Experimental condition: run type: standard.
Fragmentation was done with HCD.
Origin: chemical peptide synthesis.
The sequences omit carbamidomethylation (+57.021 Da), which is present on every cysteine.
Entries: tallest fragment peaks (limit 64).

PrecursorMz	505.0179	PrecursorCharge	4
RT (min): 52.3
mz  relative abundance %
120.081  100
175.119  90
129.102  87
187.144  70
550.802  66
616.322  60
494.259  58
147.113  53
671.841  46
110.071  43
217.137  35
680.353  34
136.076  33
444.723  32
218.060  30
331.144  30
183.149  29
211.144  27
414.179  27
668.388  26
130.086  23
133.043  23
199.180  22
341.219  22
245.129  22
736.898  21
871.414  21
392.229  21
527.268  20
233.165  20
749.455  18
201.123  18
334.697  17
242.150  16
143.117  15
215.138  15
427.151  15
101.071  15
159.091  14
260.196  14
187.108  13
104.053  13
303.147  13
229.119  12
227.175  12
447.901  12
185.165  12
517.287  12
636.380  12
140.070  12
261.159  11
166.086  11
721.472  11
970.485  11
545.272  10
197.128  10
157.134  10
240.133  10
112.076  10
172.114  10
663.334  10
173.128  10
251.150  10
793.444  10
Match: TLCGLLQMLVYREQHR
How sure: 99%
Other candidates: nothing close
Calculated mass: 2016.0397 Da; Intensity explained: 52%; Backbone bonds with an ion: 9 of 15; Residues the ladder does not order: T1-L2, C3-G4, Y11-H15
Peak annotations: 175.119 -> y1; 187.144 -> a2; 550.802 -> y8++; 616.322 -> y9++; 494.259 -> y7++; 671.841 -> y10-NH3++; 110.071 -> Imm-H; 680.353 -> y10++; 136.076 -> Imm-Y; 444.723 -> y6++; 218.060 -> CG internal; 331.144 -> LCG internal; 414.179 -> b4-H2O; 133.043 -> Imm-C(cam); 199.180 -> LL-CO internal; 736.898 -> y11++; 871.414 -> y6-NH3; 527.268 -> b5-H2O; 242.150 -> LQ internal; 215.138 -> b2; 101.071 -> Imm-Q; 104.053 -> Imm-M; 227.175 -> LL internal; 970.485 -> y7-NH3; 545.272 -> b5; 197.128 -> b2-H2O; 793.444 -> y12++